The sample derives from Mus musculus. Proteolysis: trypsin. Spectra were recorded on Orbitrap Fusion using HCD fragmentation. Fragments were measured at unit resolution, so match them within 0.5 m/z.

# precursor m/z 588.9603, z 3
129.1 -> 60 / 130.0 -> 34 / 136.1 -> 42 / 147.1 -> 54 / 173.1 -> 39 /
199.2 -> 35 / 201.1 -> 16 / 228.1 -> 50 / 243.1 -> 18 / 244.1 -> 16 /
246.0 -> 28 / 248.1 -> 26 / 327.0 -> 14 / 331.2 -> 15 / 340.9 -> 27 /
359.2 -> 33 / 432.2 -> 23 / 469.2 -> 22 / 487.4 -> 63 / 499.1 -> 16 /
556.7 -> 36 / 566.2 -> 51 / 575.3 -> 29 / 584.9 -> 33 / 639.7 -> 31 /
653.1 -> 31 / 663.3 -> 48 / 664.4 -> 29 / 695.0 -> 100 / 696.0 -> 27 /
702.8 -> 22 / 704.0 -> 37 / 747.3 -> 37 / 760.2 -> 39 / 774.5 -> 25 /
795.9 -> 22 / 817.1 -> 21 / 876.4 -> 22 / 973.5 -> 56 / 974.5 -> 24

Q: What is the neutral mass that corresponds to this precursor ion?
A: M = (m/z − 1.00728) × 3 = 1763.859 Da.

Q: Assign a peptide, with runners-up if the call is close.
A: SSAIQM(ox)GTPELEKETK - 99%

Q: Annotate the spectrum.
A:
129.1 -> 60 y1-H2O / 130.0 -> 34 ? / 136.1 -> 42 ? / 147.1 -> 54 y1 / 173.1 -> 39 ? /
199.2 -> 35 ? / 201.1 -> 16 ? / 228.1 -> 50 ? / 243.1 -> 18 ? / 244.1 -> 16 ? /
246.0 -> 28 b3 / 248.1 -> 26 y2 / 327.0 -> 14 ? / 331.2 -> 15 a4 / 340.9 -> 27 ? /
359.2 -> 33 b4 / 432.2 -> 23 ? / 469.2 -> 22 b5-H2O / 487.4 -> 63 y8 2+ / 499.1 -> 16 ? /
556.7 -> 36 ? / 566.2 -> 51 y10 2+ or b11 2+ / 575.3 -> 29 ? / 584.9 -> 33 ? / 639.7 -> 31 y11 2+ /
653.1 -> 31 ? / 663.3 -> 48 ? / 664.4 -> 29 ? / 695.0 -> 100 b13 2+ / 696.0 -> 27 ? /
702.8 -> 22 ? / 704.0 -> 37 y12 2+ / 747.3 -> 37 y6 / 760.2 -> 39 y13 2+ / 774.5 -> 25 ? /
795.9 -> 22 y14 2+ / 817.1 -> 21 ? / 876.4 -> 22 y7 / 973.5 -> 56 y8 / 974.5 -> 24 y8 iso1

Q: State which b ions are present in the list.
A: b3, b4 and b13.